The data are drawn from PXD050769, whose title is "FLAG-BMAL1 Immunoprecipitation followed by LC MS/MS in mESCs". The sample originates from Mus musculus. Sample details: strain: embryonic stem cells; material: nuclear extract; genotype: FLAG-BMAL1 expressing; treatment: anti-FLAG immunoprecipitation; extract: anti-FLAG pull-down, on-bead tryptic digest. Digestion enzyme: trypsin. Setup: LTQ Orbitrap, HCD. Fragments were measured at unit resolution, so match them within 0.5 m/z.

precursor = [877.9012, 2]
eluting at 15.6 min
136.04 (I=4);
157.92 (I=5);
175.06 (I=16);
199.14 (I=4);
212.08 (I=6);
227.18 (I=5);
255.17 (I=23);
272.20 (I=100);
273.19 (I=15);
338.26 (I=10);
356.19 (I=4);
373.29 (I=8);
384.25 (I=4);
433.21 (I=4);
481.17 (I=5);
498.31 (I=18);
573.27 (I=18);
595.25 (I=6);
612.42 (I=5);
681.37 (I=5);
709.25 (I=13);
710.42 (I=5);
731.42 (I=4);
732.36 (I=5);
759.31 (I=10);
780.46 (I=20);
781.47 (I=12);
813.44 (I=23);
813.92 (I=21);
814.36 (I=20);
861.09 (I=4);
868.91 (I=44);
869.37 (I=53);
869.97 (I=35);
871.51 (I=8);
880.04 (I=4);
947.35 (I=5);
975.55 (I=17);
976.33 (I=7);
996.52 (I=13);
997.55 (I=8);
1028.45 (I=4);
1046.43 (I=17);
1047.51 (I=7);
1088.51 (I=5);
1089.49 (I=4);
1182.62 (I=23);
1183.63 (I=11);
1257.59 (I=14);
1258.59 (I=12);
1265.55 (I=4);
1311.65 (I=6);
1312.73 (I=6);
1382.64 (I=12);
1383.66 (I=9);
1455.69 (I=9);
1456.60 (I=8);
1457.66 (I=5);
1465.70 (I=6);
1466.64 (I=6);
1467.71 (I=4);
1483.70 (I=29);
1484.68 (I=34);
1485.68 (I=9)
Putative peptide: ESRAEGESEAPNPEPR [secure, 99%]
Error: +0.6 ppm | Bond coverage: 10 of 15 | Protein: Serine and arginine-rich splicing factor 4 (Srsf4, Q542V3) | Position in protein: 423-438 | Observed mass: 1753.788 Da
Peak annotations:
| m/z | ion |
|---|---|
| 175.06 | y1 |
| 199.14 | b2-H2O |
| 255.17 | y2-NH3 |
| 272.20 | y2 |
| 356.19 | b3-NH3 |
| 373.29 | b3 |
| 384.25 | y3-NH3 |
| 498.31 | y4 |
| 573.27 | b5 |
| 595.25 | y5-NH3 |
| 709.25 | y6 |
| 710.42 | y6 isotope |
| 731.42 | a7 |
| 759.31 | b7 |
| 780.46 | y7 |
| 781.47 | y7 isotope |
| 813.44 | y15 2+ |
| 869.37 | prec-H2O 2+ |
| 947.35 | a9 |
| 975.55 | b9 |
| 996.52 | y9 |
| 997.55 | y9 isotope |
| 1028.45 | b10-H2O |
| 1046.43 | b10 |
| 1047.51 | b10 isotope |
| 1182.62 | y11 |
| 1183.63 | y11 isotope |
| 1257.59 | b12 |
| 1258.59 | b12 isotope |
| 1311.65 | y12 |
| 1382.64 | y13 |
| 1383.66 | y13 isotope |
| 1455.69 | a14 |
| 1465.70 | b14-H2O |
| 1483.70 | b14 |